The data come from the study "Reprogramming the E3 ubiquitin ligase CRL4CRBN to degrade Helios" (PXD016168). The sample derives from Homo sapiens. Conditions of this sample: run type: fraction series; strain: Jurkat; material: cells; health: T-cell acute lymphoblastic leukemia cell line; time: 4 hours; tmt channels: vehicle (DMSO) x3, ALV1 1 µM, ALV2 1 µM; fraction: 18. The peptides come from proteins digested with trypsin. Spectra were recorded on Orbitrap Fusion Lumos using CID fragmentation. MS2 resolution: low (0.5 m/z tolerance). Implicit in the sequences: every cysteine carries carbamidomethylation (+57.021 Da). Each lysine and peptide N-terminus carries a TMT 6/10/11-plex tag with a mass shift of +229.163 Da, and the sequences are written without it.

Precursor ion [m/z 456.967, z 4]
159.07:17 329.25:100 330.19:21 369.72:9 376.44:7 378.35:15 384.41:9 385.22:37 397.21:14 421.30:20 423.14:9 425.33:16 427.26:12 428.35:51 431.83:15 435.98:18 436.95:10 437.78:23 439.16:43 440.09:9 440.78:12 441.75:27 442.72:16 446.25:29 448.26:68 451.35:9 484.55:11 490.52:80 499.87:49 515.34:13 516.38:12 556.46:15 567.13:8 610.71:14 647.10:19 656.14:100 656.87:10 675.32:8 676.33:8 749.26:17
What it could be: {"MESHPHTTCWPGR": "90%"}
PTMs: only the fixed ones | Molecular formula: C75[13C]4H118N23[15N]O22S2 | Cleavages seen: 6 of 12 | Protein: Citron Rho-interacting kinase (CIT, O14578) | Position in protein: 1527-1539 | Taxon: Homo sapiens | Residues the ladder does not order: M1-E2, S3-H4, P5-H6, P11-R13
Fragment ions:
| m/z | ion |
|---|---|
| 159.07 | Imm-W |
| 329.25 | y3 |
| 384.41 | b8 3+ |
| 437.78 | b9 3+ |
| 439.16 | y7 2+ |
| 446.25 | y11 3+ |
| 490.52 | b2 |
| 499.87 | b10 3+ |
| 515.34 | y4 |
| 556.46 | y9 2+ |
| 656.14 | b9 2+ |
| 675.32 | y5 |
| 749.26 | b10 2+ |